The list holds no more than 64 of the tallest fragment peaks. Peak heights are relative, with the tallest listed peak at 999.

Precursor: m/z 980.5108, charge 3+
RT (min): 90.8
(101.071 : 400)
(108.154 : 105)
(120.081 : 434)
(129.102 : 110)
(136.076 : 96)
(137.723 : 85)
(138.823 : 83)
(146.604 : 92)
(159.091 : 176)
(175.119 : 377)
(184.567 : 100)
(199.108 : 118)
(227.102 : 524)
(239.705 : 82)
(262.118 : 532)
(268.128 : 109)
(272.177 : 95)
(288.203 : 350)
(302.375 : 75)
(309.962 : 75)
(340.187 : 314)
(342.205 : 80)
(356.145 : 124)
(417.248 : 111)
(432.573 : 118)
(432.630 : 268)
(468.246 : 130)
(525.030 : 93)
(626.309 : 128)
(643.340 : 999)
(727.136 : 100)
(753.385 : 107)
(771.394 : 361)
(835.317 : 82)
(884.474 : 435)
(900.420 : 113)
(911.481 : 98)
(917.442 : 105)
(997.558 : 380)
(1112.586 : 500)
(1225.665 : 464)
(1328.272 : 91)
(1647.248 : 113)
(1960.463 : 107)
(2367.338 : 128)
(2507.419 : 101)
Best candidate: FNLWQDLPEIQSSGVLDILQPEEIR
Match confidence: 90%
Modified residues: none
Theoretical neutral mass: 2938.5076 Da
Bond coverage: 11 of 24
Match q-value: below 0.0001
Taxon: Mus musculus
Neutral mass: 2938.511 Da
Explained peaks:
* 101.071 = imm(Q)
* 120.081 = imm(F)
* 159.091 = imm(W)
* 175.119 = y1
* 199.108 = internal-PE-CO
* 227.102 = internal-PE
* 262.118 = b2
* 288.203 = y2
* 340.187 = internal-LPE
* 356.145 = internal-PEE
* 417.248 = y3
* 626.309 = y5-NH3
* 643.340 = y5
* 753.385 = y6-H2O
* 771.394 = y6
* 884.474 = y7
* 900.420 = b7-NH3
* 917.442 = b7
* 997.558 = y8
* 1112.586 = y9
* 1225.665 = y10

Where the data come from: Source species: Mus musculus. Recorded for this sample: strain: C57BL/6J; material: hippocampus; time: 7 days after status epilepticus induction. Protease for the digest: trypsin. MS/MS acquired on Q Exactive.